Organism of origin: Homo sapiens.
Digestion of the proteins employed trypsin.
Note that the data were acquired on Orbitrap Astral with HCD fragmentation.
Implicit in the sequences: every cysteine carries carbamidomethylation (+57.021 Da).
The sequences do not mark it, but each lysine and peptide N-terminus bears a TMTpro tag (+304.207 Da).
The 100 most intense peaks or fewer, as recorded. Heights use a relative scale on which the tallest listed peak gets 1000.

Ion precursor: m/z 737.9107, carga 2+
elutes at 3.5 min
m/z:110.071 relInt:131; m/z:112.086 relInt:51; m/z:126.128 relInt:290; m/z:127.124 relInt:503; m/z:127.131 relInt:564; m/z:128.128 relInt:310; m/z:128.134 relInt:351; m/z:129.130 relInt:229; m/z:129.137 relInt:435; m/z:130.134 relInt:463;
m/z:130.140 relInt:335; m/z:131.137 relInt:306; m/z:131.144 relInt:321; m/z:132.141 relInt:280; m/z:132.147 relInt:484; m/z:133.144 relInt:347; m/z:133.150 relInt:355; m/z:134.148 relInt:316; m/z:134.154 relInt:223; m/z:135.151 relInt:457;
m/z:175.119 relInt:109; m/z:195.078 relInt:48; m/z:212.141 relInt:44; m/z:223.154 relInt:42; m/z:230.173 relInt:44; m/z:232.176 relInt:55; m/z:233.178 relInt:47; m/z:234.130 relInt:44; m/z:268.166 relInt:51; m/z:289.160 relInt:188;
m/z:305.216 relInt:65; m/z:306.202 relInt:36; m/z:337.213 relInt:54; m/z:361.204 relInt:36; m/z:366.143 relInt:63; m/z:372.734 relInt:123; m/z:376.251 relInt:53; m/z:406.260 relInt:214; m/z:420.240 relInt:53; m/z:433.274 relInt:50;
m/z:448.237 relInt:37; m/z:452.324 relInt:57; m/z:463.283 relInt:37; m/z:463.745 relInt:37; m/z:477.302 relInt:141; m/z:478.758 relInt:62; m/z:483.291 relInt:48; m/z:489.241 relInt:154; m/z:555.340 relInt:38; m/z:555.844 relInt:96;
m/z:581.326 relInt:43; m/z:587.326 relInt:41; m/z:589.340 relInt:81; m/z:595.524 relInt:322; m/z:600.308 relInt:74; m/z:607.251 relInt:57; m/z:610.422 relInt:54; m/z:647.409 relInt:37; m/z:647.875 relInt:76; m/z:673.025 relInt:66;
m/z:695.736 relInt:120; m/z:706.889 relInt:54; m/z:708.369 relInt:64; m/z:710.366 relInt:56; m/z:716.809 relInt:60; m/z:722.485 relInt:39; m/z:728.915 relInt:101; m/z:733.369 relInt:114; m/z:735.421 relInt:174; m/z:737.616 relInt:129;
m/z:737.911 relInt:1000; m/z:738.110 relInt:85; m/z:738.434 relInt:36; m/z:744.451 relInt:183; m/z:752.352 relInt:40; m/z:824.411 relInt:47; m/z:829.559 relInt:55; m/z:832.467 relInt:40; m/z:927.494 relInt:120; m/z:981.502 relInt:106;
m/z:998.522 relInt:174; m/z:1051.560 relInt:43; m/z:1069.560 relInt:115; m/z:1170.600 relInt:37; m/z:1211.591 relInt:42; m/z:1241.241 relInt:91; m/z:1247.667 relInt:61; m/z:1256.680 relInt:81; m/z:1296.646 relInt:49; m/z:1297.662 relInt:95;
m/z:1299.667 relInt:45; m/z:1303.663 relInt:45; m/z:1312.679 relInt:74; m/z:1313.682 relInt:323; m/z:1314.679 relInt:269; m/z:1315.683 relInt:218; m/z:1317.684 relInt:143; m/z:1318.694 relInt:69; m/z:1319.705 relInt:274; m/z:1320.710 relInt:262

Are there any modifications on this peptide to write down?
None.

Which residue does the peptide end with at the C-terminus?
Arginine [R].

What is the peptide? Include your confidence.
- TAPVALEAENR - 99%

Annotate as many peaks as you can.
- 112.086: imm. R-NH3
- 126.128: reporter
- 127.124: reporter
- 127.131: reporter
- 128.128: reporter
- 128.134: reporter
- 129.130: reporter
- 129.137: reporter
- 130.134: reporter
- 130.140: reporter
- 131.137: reporter
- 131.144: reporter
- 132.141: reporter
- 132.147: reporter
- 133.144: reporter
- 133.150: reporter
- 134.148: reporter
- 134.154: reporter
- 135.151: reporter
- 175.119: y1
- 268.166: APV internal
- 289.160: y2
- 305.216: cleaved tag
- 406.260: b1
- 477.302: b2
- 489.241: y4
- 581.326: PVALEA internal
- 728.915: p-H2O 2+
- 737.911: p 2+
- 744.451: b5
- 981.502: y9-NH3
- 998.522: y9
- 1051.560: y10-H2O
- 1069.560: y10

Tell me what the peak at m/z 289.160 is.
What appears at m/z 289.160 is y2, namely the last 2 residues (NR), charge 1+.